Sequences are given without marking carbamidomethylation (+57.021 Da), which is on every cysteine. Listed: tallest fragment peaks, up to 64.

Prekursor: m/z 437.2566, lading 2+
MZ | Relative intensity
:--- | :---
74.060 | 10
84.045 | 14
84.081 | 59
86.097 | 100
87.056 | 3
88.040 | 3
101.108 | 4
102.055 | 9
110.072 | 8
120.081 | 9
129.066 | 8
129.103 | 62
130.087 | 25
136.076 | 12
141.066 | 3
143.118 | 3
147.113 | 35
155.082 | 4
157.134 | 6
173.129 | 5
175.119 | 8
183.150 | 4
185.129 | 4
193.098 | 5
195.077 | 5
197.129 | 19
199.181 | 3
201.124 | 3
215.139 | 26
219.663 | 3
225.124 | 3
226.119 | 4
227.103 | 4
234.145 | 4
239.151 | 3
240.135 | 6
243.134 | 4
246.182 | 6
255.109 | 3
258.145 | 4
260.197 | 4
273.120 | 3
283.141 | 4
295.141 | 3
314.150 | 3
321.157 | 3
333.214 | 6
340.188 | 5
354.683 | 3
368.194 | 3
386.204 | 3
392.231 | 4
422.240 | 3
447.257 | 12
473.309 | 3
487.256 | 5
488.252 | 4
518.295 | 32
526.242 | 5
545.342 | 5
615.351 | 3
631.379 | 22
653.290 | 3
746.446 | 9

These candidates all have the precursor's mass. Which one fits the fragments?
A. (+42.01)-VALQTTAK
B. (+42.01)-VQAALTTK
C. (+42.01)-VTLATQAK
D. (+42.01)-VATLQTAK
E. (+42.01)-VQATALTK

Chosen: C ((+42.01)-VTLATQAK). b and y ion matches: 1 for A, 1 for B, 5 for C, 2 for D and 1 for E.

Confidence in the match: almost certain, 99%
Ions assigned:
86.097 imm. L/I
129.103 y1-18
84.081 imm. K-17
147.113 y1
518.295 y5
215.139 a2
130.087 y1-17
631.379 y6
84.045 imm. Q-17
447.257 y4
74.060 imm. T
157.134 int LA-28
243.134 b2
185.129 int LA
101.108 imm. K
201.124 y2-17
225.124 b2-18